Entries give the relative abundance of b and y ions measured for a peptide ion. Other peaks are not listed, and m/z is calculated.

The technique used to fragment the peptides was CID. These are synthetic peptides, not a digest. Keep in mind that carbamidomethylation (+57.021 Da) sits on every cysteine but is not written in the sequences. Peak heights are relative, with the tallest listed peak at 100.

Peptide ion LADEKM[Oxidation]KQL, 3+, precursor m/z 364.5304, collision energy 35
185.128 9 b2
300.155 10 b3
332.197 1 y5²⁺
352.668 3 b6²⁺
388.255 4 y3
396.718 27 y6²⁺
454.231 76 y7²⁺
480.745 3 b8²⁺
489.750 100 y8²⁺

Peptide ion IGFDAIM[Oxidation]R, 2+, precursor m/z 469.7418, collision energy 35
171.113 16 b2
175.119 9 y1
311.155 2 y5²⁺
318.181 12 b3
322.154 26 y2
384.689 100 y6²⁺
413.200 11 y7²⁺
433.208 34 b4
435.238 46 y3
504.245 15 b5
506.276 59 y4
617.329 9 b6
621.302 86 y5
764.365 8 b7
768.371 79 y6
825.392 92 y7

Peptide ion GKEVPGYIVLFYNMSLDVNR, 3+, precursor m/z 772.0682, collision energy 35
289.162 19 y2
315.166 3 b3
352.190 3 y6²⁺
366.190 2 b7²⁺
388.230 19 y3
414.235 27 b4
417.711 5 y7²⁺
422.732 3 b8²⁺
472.266 9 b9²⁺
474.732 4 y8²⁺
503.257 93 y4
511.287 6 b5
528.808 15 b10²⁺
556.264 13 y9²⁺
568.309 4 b6
602.342 27 b11²⁺
616.341 50 y5
629.798 11 y10²⁺
683.874 25 b12²⁺
686.340 22 y11²⁺
703.373 100 y6
731.372 16 b7
735.874 15 y12²⁺
740.895 58 b13²⁺
792.416 21 y13²⁺
806.416 33 b14²⁺
834.414 43 y7
844.456 15 b8
849.932 39 b15²⁺
873.948 3 y14²⁺
902.459 6 y15²⁺
906.474 74 b16²⁺
943.525 23 b9
948.457 43 y8
950.985 48 y16²⁺
963.987 45 b17²⁺
1000.519 16 y17²⁺
1013.521 50 b18²⁺
1056.609 26 b10
1065.040 10 y18²⁺
1070.543 32 b19²⁺
1111.520 34 y9
1129.088 1 y19²⁺
1203.677 14 b11
1258.589 18 y10
1366.741 6 b12
1371.673 5 y11
1583.825 1 y13

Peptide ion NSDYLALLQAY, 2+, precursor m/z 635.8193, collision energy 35
182.081 1 y1
253.118 5 y2
317.109 4 b3
381.177 14 y3
480.173 6 b4
494.261 52 y4
593.257 21 b5
607.345 100 y5
664.294 47 b6
678.382 19 y6
777.378 49 b7
791.466 6 y7
890.462 31 b8
1018.520 12 b9
1089.557 14 b10

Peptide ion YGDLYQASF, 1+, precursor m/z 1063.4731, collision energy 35
336.119 8 b3
449.203 8 b4
452.214 17 y4
612.266 17 b5
615.277 15 y5
728.361 3 y6
740.325 45 b6
811.362 100 b7
898.394 69 b8
900.410 1 y8